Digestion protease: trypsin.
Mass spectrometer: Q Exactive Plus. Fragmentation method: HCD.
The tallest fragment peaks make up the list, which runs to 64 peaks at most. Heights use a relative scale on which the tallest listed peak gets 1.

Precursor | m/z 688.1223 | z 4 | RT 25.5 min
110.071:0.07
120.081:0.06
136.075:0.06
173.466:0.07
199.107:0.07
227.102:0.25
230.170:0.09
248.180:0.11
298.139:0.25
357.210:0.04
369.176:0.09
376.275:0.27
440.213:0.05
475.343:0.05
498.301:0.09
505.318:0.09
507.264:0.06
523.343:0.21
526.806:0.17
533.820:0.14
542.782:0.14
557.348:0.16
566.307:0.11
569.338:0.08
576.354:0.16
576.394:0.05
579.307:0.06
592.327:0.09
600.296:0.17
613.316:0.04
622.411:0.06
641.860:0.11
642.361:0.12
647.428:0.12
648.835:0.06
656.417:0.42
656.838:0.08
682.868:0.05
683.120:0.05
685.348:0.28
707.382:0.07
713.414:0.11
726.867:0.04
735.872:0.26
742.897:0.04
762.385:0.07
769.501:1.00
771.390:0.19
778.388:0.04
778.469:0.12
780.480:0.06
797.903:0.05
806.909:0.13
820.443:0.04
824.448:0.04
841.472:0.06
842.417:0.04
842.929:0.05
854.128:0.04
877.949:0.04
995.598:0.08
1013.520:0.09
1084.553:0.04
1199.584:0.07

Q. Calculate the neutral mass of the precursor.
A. It comes to 2748.460 Da, via (m/z − 1.00728) × 4.

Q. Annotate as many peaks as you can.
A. {"Imm-H": 110.071, "int PE-CO": 199.107, "int PE": 227.102, "intact tag": 230.170, "int PEA": 298.139, "y4++": 357.210, "int PEAA": 369.176, "y1": 376.275, "int PEAAA": 440.213, "y2": 505.318, "y7++": 507.264, "y8++": 542.782, "b3": 557.348, "y3": 576.354, "y9++": 600.296, "b4": 656.417, "y10++": 656.838, "y11++": 685.348, "y4": 713.414, "y12-H2O++": 726.867, "y12++": 735.872, "y13-H2O++": 762.385, "b5": 769.501, "y13++": 771.390, "y14-H2O++": 797.903, "y14++": 806.909, "y5-NH3": 824.448, "y5": 841.472, "y16++": 877.949, "b7": 995.598, "y7": 1013.520, "y8": 1084.553, "y9": 1199.584}

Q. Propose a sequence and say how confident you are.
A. [TMT6plex]-VVEVLPEAAAATGIDAGDQHAEK[TMT6plex] (prob. 99%)